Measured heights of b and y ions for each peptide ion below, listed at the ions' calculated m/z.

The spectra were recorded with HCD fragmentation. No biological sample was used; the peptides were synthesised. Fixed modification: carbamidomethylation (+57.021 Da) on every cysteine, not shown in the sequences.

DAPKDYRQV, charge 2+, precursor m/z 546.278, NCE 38
-----
pic 118.086 / 2 <y1>
pic 187.071 / 8 <b2>
pic 246.145 / 2 <y2>
pic 402.246 / 5 <y3>
pic 404.719 / 20 <y6^2+>
pic 412.219 / 2 <b4>
pic 423.709 / 2 <b7^2+>
pic 453.246 / 76 <y7^2+>
pic 487.738 / 2 <b8^2+>
pic 488.764 / 9 <y8^2+>
pic 527.246 / 3 <b5>
pic 565.309 / 89 <y4>
pic 680.336 / 100 <y5>
pic 690.309 / 2 <b6>
pic 808.431 / 61 <y6>
pic 905.484 / 40 <y7>
-----

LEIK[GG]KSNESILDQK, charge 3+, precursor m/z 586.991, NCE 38
-----
pic 147.113 / 34 <y1>
pic 243.134 / 100 <b2>
pic 275.171 / 70 <y2>
pic 356.218 / 13 <b3>
pic 390.198 / 55 <y3>
pic 503.282 / 70 <y4>
pic 572.304 / 8 <b9^2+>
pic 581.309 / 9 <y10^2+>
pic 598.356 / 5 <b4>
pic 616.366 / 23 <y5>
pic 685.388 / 8 <b11^2+>
pic 702.378 / 23 <y11^2+>
pic 703.398 / 38 <y6>
pic 758.920 / 10 <y12^2+>
pic 813.483 / 3 <b6>
pic 823.441 / 6 <y13^2+>
pic 832.441 / 14 <y7>
pic 946.484 / 10 <y8>
pic 1033.516 / 37 <y9>
pic 1143.600 / 9 <b9>
pic 1161.611 / 31 <y10>
pic 1403.749 / 2 <y11>
-----

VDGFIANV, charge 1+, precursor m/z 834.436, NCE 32
-----
pic 215.103 / 34 <b2>
pic 232.129 / 31 <y2>
pic 272.124 / 99 <b3>
pic 303.166 / 15 <y3>
pic 416.250 / 10 <y4>
pic 419.193 / 100 <b4>
pic 532.277 / 21 <b5>
pic 603.314 / 16 <b6>
pic 717.357 / 10 <b7>
-----

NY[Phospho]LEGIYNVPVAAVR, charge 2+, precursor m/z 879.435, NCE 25
-----
pic 175.119 / 7 <y1>
pic 274.187 / 3 <y2>
pic 345.224 / 7 <y3>
pic 358.080 / 43 <b2>
pic 416.262 / 8 <y4>
pic 471.164 / 26 <b3>
pic 600.207 / 19 <b4>
pic 612.383 / 88 <y6>
pic 657.228 / 14 <b5>
pic 711.451 / 12 <y7>
pic 770.312 / 19 <b6>
pic 825.494 / 28 <y8>
pic 933.375 / 3 <b7>
pic 988.557 / 100 <y9>
pic 1047.418 / 3 <b8>
pic 1101.641 / 10 <y10>
pic 1146.487 / 26 <b9>
pic 1158.663 / 48 <y11>
pic 1287.706 / 29 <y12>
pic 1400.790 / 16 <y13>
-----

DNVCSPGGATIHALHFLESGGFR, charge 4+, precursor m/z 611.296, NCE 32
-----
pic 175.119 / 4 <y1>
pic 230.077 / 99 <b2>
pic 322.187 / 4 <y2>
pic 329.146 / 24 <b3>
pic 436.230 / 5 <y4>
pic 456.732 / 1 <y8^2+>
pic 457.570 / 2 <y12^3+>
pic 489.176 / 2 <b4>
pic 523.262 / 18 <y5>
pic 525.262 / 13 <y9^2+>
pic 571.634 / 4 <y16^3+>
pic 581.804 / 3 <y10^2+>
pic 590.641 / 8 <y17^3+>
pic 617.322 / 12 <y11^2+>
pic 622.992 / 100 <y18^3+>
pic 652.003 / 25 <y19^3+>
pic 685.852 / 20 <y12^2+>
pic 742.394 / 9 <y13^2+>
pic 765.389 / 21 <y7>
pic 792.918 / 13 <y14^2+>
pic 828.436 / 6 <y15^2+>
pic 856.947 / 14 <y16^2+>
pic 885.458 / 44 <y17^2+>
pic 912.457 / 20 <y8>
pic 933.984 / 63 <y18^2+>
pic 977.500 / 11 <y19^2+>
pic 1049.516 / 13 <y9>
pic 1162.600 / 7 <y10>
pic 1233.637 / 7 <y11>
pic 1370.696 / 5 <y12>
-----

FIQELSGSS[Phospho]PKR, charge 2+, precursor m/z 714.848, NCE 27
-----
pic 175.119 / 53 <y1>
pic 261.160 / 68 <b2>
pic 389.218 / 73 <b3>
pic 400.267 / 35 <y3>
pic 518.261 / 99 <b4>
pic 584.772 / 46 <y10^2+>
pic 631.345 / 29 <b5>
pic 654.297 / 14 <y5>
pic 711.319 / 18 <y6>
pic 798.351 / 100 <y7>
pic 911.435 / 61 <y8>
pic 1040.477 / 47 <y9>
-----

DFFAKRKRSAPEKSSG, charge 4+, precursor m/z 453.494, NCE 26
-----
pic 163.071 / 2 <y2>
pic 263.103 / 4 <b2>
pic 444.257 / 1 <y12^3+>
pic 467.936 / 12 <y13^3+>
pic 516.958 / 100 <y14^3+>
pic 565.981 / 8 <y15^3+>
-----

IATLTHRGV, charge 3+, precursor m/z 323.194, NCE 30
-----
pic 118.086 / 2 <y1>
pic 185.128 / 4 <b2>
pic 234.638 / 13 <y4^2+>
pic 285.161 / 23 <y5^2+>
pic 331.209 / 12 <y3>
pic 341.703 / 15 <y6^2+>
pic 392.227 / 9 <y7^2+>
pic 427.746 / 5 <y8^2+>
pic 468.268 / 39 <y4>
pic 569.315 / 100 <y5>
pic 682.399 / 39 <y6>
pic 783.447 / 6 <y7>
-----

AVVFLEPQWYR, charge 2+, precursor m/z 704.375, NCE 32
-----
pic 171.113 / 42 <b2>
pic 175.119 / 6 <y1>
pic 270.181 / 35 <b3>
pic 338.182 / 5 <y2>
pic 375.190 / 6 <y5^2+>
pic 417.250 / 9 <b4>
pic 524.262 / 5 <y3>
pic 530.334 / 3 <b5>
pic 652.320 / 2 <y4>
pic 749.373 / 100 <y5>
pic 878.416 / 44 <y6>
pic 991.500 / 43 <y7>
pic 1138.568 / 46 <y8>
pic 1237.636 / 15 <y9>
-----

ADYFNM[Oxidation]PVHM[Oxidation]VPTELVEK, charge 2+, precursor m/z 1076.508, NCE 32
-----
pic 147.113 / 36 <y1>
pic 276.155 / 69 <y2>
pic 350.135 / 42 <b3>
pic 375.224 / 43 <y3>
pic 488.308 / 34 <y4>
pic 497.203 / 7 <b4>
pic 599.810 / 8 <y10^2+>
pic 611.246 / 21 <b5>
pic 617.350 / 11 <y5>
pic 697.871 / 11 <y12^2+>
pic 758.281 / 24 <b6>
pic 815.451 / 100 <y7>
pic 889.400 / 10 <b15^2+>
pic 914.519 / 23 <y8>
pic 983.476 / 9 <y16^2+>
pic 1061.555 / 13 <y9>
pic 1091.462 / 14 <b9>
pic 1198.614 / 23 <y10>
pic 1238.497 / 9 <b10>
pic 1337.565 / 24 <b11>
pic 1394.735 / 42 <y12>
-----

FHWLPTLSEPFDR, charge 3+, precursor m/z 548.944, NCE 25
-----
pic 175.119 / 4 <y1>
pic 267.637 / 36 <y4^2+>
pic 285.135 / 5 <b2>
pic 290.146 / 3 <y2>
pic 341.179 / 2 <b5^2+>
pic 375.674 / 3 <y6^2+>
pic 391.703 / 6 <b6^2+>
pic 437.214 / 4 <y3>
pic 448.245 / 5 <b7^2+>
pic 471.214 / 7 <b3>
pic 491.761 / 6 <b8^2+>
pic 531.267 / 3 <y9^2+>
pic 534.267 / 100 <y4>
pic 556.282 / 2 <b9^2+>
pic 584.298 / 19 <b4>
pic 663.310 / 14 <y5>
pic 681.351 / 2 <b5>
pic 750.342 / 38 <y6>
pic 782.398 / 19 <b6>
pic 863.426 / 7 <y7>
pic 895.482 / 11 <b7>
pic 982.515 / 5 <b8>
pic 1111.557 / 4 <b9>
-----

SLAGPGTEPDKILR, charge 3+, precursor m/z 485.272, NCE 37
-----
pic 175.119 / 17 <y1>
pic 201.123 / 38 <b2>
pic 272.160 / 4 <b3>
pic 288.203 / 7 <y2>
pic 371.235 / 13 <y6^2+>
pic 401.287 / 7 <y3>
pic 486.280 / 3 <y8^2+>
pic 514.790 / 13 <y9^2+>
pic 529.382 / 36 <y4>
pic 563.317 / 34 <y10^2+>
pic 591.828 / 17 <y11^2+>
pic 627.346 / 6 <y12^2+>
pic 644.409 / 6 <y5>
pic 741.462 / 100 <y6>
pic 870.504 / 18 <y7>
pic 971.552 / 14 <y8>
pic 1028.573 / 29 <y9>
pic 1125.626 / 2 <y10>
-----